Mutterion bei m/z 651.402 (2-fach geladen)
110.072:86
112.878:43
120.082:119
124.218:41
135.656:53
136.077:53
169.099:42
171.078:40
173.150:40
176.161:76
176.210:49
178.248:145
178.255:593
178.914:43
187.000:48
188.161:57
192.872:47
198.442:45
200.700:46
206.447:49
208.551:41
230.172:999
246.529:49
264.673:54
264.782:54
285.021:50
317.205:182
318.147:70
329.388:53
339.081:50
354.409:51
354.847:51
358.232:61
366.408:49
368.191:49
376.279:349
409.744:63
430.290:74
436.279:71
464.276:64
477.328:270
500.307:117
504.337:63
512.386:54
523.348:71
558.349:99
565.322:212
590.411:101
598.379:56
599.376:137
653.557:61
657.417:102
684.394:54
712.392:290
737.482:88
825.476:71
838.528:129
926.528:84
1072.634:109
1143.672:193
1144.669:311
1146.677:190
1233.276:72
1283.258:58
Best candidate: [TMT6plex]-SFTFITK[TMT6plex]
Estimated probability: 0.99
Molecular formula: C57[13C]8H102N10[15N]2O15 | Monoisotopic mass: 1300.7797 Da | Bonds covered: 6 of 6 | Protein: Large ribosomal subunit protein uL11 (rplK, B8G1V0) | Protein positions: 65-71 | Protein's organism: Desulfitobacterium hafniense
Ions assigned:
| m/z | ion |
|---|---|
| 120.082 | imm(F) |
| 230.172 | tag ion |
| 317.205 | b1 |
| 376.279 | y1 |
| 436.279 | a2 |
| 464.276 | b2 |
| 477.328 | y2 |
| 565.322 | b3 |
| 590.411 | y3 |
| 684.394 | a4 |
| 712.392 | b4 |
| 737.482 | y4 |
| 825.476 | b5 |
| 838.528 | y5 |
| 926.528 | b6 |

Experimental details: Source organism: Desulfitobacterium hafniense DCB-2. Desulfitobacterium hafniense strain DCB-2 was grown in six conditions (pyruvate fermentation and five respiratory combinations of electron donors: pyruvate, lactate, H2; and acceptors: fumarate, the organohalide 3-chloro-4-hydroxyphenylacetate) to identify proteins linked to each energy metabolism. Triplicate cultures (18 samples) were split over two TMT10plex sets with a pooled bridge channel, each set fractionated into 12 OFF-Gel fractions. The sample: strain: DCB-2; material: cells; extract: OFF-Gel peptide fraction; fraction: 12. Digestion of the proteins employed trypsin. The mass spectrometer used was Orbitrap Fusion Lumos, with HCD as the fragmentation method.